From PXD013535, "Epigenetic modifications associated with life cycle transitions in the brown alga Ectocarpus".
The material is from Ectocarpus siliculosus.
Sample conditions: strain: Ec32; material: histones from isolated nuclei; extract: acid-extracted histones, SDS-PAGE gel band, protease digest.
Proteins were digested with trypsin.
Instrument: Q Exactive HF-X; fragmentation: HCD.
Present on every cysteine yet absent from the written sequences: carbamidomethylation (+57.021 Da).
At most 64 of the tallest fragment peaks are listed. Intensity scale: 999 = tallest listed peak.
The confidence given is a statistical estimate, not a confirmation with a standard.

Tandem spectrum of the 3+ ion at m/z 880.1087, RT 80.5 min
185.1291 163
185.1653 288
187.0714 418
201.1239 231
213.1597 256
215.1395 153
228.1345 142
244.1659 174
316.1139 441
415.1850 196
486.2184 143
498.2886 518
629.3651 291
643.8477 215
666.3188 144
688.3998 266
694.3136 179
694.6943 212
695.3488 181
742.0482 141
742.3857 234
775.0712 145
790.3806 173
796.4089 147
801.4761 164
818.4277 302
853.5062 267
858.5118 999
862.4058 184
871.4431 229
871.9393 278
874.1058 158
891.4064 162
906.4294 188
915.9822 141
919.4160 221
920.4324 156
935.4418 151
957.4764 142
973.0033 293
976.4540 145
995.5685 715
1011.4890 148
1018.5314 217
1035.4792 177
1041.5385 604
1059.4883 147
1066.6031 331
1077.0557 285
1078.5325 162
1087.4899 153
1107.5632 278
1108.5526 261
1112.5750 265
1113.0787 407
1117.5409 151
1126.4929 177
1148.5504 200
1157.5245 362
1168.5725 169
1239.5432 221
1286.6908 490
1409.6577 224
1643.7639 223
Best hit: GEEVAAHDESTLLGYAHGLATEVLR, 0.99
PTMs: none; Elemental formula: C114H180N32O40; Calculated mass: 2637.3035 Da; Precursor mass error: +0.3 ppm; Matched intensity: 59%; Protein's organism: Ectocarpus siliculosus
Annotated peaks:
858.5118 → y8
995.5685 → y9
1041.5385 → y19^2
498.2886 → y9^2
1286.6908 → y12
316.1139 → b3
187.0714 → b2
1113.0787 → y21^2 iso1
1066.6031 → y10
973.0033 → y18^2
185.1653 → internal VL-28
1077.0557 → y20^2
688.3998 → y6
1112.5750 → y21^2
213.1597 → internal VL
1409.6577 → b14
1643.7639 → b16
1239.5432 → b12
919.4160 → b18^2
643.8477 → y12^2
415.1850 → b4
694.3136 → b7
801.4761 → y7
185.1291 → internal LA
874.1058 → precursor-18^3
215.1395 → internal TL
1117.5409 → b22-18^2
1011.4890 → b20^2
775.0712 → y22^3
666.3188 → a7
486.2184 → b5